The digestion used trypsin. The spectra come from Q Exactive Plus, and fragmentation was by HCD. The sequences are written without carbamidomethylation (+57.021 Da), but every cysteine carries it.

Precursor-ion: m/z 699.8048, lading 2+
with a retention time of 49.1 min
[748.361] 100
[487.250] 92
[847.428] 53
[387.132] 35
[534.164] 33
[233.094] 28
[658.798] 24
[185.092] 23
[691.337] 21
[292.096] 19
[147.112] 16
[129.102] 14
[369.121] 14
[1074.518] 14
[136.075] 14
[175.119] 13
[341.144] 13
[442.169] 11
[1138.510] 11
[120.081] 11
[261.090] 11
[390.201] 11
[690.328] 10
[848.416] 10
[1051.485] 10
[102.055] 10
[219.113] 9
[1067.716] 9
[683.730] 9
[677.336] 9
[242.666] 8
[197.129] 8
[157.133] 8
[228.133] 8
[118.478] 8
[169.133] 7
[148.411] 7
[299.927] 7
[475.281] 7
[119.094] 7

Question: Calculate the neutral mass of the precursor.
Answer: The neutral mass is 1397.595 Da, from (m/z − 1.00728) × 2.

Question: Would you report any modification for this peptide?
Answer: Yes. Modification(s): oxidation on M5.

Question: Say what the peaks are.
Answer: 748.361: y8, 487.250: y5, 847.428: y9, 387.132: b4-H2O, 534.164: b5-H2O, 233.094: a2, 691.337: y7, 292.096: internal SGM(+15.99), 147.112: y1, 129.102: y1-H2O, 1074.518: y12-CH4SO, 341.144: internal PGGE, 1138.510: y12, 120.081: imm. F, 261.090: b2, 390.201: y4, 1051.485: y11, 102.055: a1

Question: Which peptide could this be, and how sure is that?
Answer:
- EMSGM(+15.99)VGGFPGGEK	0.99

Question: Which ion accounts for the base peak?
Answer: At m/z 748.361 the ion is y8, which denotes the last 8 residues (GGFPGGEK), charge 1+.

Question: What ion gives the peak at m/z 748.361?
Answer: The ion at m/z 748.361 is y8, corresponding to the last 8 residues (GGFPGGEK), charge 1+.

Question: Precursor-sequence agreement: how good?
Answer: Using the theoretical m/z of 699.8050, one obtains an error of -0.4 ppm.

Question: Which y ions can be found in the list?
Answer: y1, y4, y5, y7, y8, y9, y11 and y12.